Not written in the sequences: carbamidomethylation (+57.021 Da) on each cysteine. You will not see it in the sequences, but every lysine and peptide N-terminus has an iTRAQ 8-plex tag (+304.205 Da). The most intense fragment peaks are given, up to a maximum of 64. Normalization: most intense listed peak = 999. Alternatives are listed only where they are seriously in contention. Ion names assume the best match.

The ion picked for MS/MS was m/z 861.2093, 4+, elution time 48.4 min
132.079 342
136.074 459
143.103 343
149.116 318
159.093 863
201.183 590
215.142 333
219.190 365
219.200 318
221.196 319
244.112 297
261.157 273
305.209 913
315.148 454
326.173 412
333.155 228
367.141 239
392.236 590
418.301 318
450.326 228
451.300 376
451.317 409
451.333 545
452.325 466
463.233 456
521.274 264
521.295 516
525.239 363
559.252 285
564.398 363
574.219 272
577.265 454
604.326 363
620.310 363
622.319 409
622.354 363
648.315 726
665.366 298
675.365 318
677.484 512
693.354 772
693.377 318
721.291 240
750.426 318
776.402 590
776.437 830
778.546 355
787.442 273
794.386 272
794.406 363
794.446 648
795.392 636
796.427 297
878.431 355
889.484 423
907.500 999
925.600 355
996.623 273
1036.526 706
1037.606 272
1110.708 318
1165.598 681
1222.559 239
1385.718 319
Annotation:
imm(Y) 136.07
imm(W) 159.09
tag ion 305.21
int. PID 326.17
int. NAF 333.16
y1 451.32
b2 521.30
y2 564.40
b3-H2O 604.33
b4-H2O 675.37
y3 677.48
b4 693.38
b5-H2O 776.40
y4 778.55
b5 794.41
b6-H2O 889.48
b6 907.50
y5 925.60
y6 996.62
b7 1036.53
b8 1165.60
First choice: SETATLEEGYGWQIPIDHNAFTILK 0.99
Chemical formula: C143[13C]14H241N37[15N]2O47
Calculated monoisotopic mass: 3440.8077 Da
Precursor mass error: +0.1 ppm
Bonds covered: 12 of 24
Protein's organism: Felis catus

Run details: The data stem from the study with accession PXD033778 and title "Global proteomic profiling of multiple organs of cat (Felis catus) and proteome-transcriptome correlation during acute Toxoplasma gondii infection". Biological source: Felis catus. Experimental condition: time: 7 days post-infection. Peptides were produced with trypsin as the protease. What were the spectra measured on? TripleTOF 5600.